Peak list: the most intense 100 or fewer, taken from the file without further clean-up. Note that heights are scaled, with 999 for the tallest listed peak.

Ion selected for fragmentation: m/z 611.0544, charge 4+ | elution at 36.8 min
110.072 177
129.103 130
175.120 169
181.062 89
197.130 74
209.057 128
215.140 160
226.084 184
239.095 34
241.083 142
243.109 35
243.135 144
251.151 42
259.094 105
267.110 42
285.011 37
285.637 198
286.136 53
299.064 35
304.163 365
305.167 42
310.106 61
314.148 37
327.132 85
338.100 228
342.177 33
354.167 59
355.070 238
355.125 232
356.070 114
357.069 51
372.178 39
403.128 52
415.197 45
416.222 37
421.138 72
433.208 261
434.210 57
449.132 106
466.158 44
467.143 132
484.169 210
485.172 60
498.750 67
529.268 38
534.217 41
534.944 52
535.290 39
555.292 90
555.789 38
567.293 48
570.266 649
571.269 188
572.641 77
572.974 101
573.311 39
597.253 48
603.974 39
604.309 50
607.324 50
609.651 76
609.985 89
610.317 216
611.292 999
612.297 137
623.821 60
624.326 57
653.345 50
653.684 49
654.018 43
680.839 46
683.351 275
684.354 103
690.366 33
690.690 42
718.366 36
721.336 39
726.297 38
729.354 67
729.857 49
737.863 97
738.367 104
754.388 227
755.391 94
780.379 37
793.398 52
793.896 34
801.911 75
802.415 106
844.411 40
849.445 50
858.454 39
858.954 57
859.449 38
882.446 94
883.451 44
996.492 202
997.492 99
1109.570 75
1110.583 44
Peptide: (pyro)-QNEELEIKNNHLNQAIHEER, 99%
PTMs: cyclisation to pyroglutamate on the N-terminus; Molecular formula: C102H161N33O37; Calculated monoisotopic mass: 2440.1731 Da; Intensity explained: 70%; Bond coverage: 18 of 19; From protein: RalA-binding protein 1 (RALBP1, Q15311); Position in protein: 562-581
Peaks accounted for:
m/z 175.120: y(1)
m/z 304.163: y(2)
m/z 433.208: y(3)
m/z 570.266: y(4)
m/z 285.637: y(4)++
m/z 683.351: y(5)
m/z 342.177: y(5)++
m/z 754.388: y(6)
m/z 882.446: y(7)
m/z 996.492: y(8)
m/z 498.750: y(8)++
m/z 1109.570: y(9)
m/z 555.292: y(9)++
m/z 623.821: y(10)++
m/z 680.839: y(11)++
m/z 737.863: y(12)++
m/z 801.911: y(13)++
m/z 534.944: y(13)+++
m/z 858.454: y(14)++
m/z 572.641: y(14)+++
m/z 653.345: y(16)+++
m/z 226.084: b(2)
m/z 355.125: b(3)
m/z 484.169: b(4)
m/z 597.253: b(5)
m/z 726.297: b(6)
m/z 780.379: b(13)++
m/z 844.411: b(14)++
m/z 415.197: y(3)-H2O
m/z 729.354: y(12)-NH3++
m/z 793.398: y(13)-NH3++
m/z 849.445: y(14)-H2O++
m/z 209.057: b(2)-NH3
m/z 338.100: b(3)-NH3
m/z 466.158: b(4)-H2O
m/z 467.143: b(4)-NH3
m/z 327.132: a(3)
m/z 215.140: int(EL-CO)
m/z 241.083: int(EE-H2O)
m/z 243.109: int(NQ)
m/z 243.135: int(EL)
m/z 251.151: int(HL)
m/z 259.094: int(EE)
m/z 267.110: int(HE)
m/z 314.148: int(NQA)
m/z 354.167: int(EEL-H2O)
m/z 372.178: int(EEL)
m/z 110.072: imm. H
m/z 286.136: y(4)++ 13C
m/z 305.167: y(2) 13C
m/z 434.210: y(3) 13C
m/z 485.172: b(4) 13C
m/z 555.789: y(9)++ 13C
m/z 571.269: y(4) 13C
m/z 572.974: y(14)+++ 13C
m/z 573.311: y(14)+++ 13C2
m/z 624.326: y(10)++ 13C
m/z 653.684: y(16)+++ 13C
m/z 654.018: y(16)+++ 13C2
m/z 684.354: y(5) 13C
m/z 729.857: y(12)-NH3++ 13C
m/z 738.367: y(12)++ 13C
m/z 755.391: y(6) 13C
m/z 793.896: y(13)-NH3++ 13C
m/z 802.415: y(13)++ 13C
m/z 858.954: y(14)++ 13C
m/z 859.449: y(14)++ 13C2
m/z 883.451: y(7) 13C
m/z 997.492: y(8) 13C

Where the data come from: The analysed material came from Homo sapiens. Enzymatic digestion was performed using trypsin. Fragmentation method: HCD.